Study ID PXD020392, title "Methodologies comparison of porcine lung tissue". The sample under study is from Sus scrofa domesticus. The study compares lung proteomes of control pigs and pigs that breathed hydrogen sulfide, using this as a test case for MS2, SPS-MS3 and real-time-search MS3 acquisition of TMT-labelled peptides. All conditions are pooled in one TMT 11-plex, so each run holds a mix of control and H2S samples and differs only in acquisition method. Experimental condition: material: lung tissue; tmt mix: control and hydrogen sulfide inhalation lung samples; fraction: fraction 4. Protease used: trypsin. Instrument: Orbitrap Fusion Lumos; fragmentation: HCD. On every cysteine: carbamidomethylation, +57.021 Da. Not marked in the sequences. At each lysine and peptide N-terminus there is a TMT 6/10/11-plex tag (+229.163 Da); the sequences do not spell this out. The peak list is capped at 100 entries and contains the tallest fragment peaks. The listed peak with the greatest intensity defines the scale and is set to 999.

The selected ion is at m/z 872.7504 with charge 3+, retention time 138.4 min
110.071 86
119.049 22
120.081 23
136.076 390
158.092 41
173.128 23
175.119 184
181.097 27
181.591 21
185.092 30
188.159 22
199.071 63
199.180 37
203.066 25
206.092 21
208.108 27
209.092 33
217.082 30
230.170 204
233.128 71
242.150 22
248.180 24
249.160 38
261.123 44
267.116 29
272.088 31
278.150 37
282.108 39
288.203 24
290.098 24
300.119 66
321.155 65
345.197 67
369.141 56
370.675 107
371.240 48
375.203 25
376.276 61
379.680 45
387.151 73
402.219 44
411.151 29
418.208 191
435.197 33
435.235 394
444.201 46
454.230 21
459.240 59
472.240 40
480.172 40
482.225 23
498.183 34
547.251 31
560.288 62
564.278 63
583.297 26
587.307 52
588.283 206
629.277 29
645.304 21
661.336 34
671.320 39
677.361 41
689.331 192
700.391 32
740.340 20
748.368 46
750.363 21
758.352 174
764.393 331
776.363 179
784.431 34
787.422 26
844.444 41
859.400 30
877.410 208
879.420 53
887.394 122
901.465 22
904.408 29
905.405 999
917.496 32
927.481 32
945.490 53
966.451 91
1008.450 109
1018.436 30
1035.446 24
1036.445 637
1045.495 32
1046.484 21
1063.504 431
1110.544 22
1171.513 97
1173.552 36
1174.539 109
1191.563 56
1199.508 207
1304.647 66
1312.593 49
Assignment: N(deam)GGETSEMYLIQPSDSIEPYR 99%
PTMs: deamidation on N1 | Chemical formula: C110[13C]4H175N26[15N]O41S | Theoretical neutral mass: 2615.2264 Da | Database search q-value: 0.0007 | Observed mass: 2615.229 Da | Order not shown by the fragments: P19-Y20
Identified fragments: immonium Y (136.076) | y1-NH3 (158.092) | y1 (175.119) | int PS (185.092) | int SE-H2O (199.071) | int SD (203.066) | int SE (217.082) | whole tag (230.170) | int PY-CO (233.128) | int IQ (242.150) | int PY (261.123) | int SDS-H2O (272.088) | int PSD-H2O (282.108) | int SDS (290.098) | int PSD (300.119) | y2-NH3 (321.155) | b1 (345.197) | int PSDS (387.151) | b2 (402.219) | y3-NH3 (418.208) | y3 (435.235) | b3 (459.240) | y4-NH3 (547.251) | a4 (560.288) | y4 (564.278) | b4 (588.283) | int PSDSIE (629.277) | a5 (661.336) | b5-H2O (671.320) | y5 (677.361) | b5 (689.331) | a6 (748.368) | b6-H2O (758.352) | y6 (764.393) | b6 (776.363) | a7 (877.410) | y7 (879.420) | b7-H2O (887.394) | b7 (905.405) | y8 (966.451) | a8 (1008.450) | b8-H2O (1018.436) | b8 (1036.445) | y9-H2O (1045.495) | y9-NH3 (1046.484) | y9 (1063.504) | a9 (1171.513) | y10-H2O (1173.552) | y10-NH3 (1174.539) | y10 (1191.563) | b9 (1199.508) | y11 (1304.647) | b10 (1312.593)